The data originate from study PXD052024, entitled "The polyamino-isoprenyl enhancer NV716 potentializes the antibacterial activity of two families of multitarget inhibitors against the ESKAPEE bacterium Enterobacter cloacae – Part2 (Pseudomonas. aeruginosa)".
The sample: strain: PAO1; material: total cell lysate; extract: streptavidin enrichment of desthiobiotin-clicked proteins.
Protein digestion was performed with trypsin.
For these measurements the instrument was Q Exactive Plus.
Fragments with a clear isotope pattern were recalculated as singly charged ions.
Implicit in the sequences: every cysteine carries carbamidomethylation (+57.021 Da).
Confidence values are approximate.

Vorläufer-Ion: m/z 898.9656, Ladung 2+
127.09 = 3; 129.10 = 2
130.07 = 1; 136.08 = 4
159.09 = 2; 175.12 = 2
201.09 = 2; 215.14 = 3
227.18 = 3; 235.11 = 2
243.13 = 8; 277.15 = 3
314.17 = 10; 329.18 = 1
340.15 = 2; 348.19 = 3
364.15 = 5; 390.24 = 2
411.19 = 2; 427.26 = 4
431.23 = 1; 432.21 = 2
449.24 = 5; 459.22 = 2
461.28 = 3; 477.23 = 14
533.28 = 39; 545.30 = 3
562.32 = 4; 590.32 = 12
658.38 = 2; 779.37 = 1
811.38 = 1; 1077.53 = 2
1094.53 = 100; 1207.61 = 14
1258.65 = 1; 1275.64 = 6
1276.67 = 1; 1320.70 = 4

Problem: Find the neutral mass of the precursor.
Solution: With 1.00728 as the proton mass, (m/z − 1.00728) × 2 = 1795.917 Da.

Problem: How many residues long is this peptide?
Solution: Residue count: 15.

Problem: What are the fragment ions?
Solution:
m/z 175.12: y1
m/z 533.28: y4
m/z 811.38: y6
m/z 1094.53: y9
m/z 1207.61: y10
m/z 1320.70: y11
m/z 243.13: b2
m/z 314.17: b3
m/z 477.23: b4
m/z 590.32: b5
m/z 459.22: b4-H2O
m/z 215.14: a2
m/z 449.24: a4
m/z 562.32: a5
m/z 201.09: int. EA
m/z 227.18: int. LL
m/z 235.11: int. AY
m/z 277.15: int. YL
m/z 348.19: int. AYL
m/z 364.15: int. EAY
m/z 390.24: int. YLL
m/z 461.28: int. AYLL
m/z 136.08: immonium Y

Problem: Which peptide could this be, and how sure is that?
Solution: IEAYLLPVSYDPFNR, confident

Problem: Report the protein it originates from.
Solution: Uncharacterized protein PA0049 (PA0049, Q9I783), residues 258 to 272.

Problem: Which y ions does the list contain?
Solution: y1, y4, y6, y9, y10 and y11.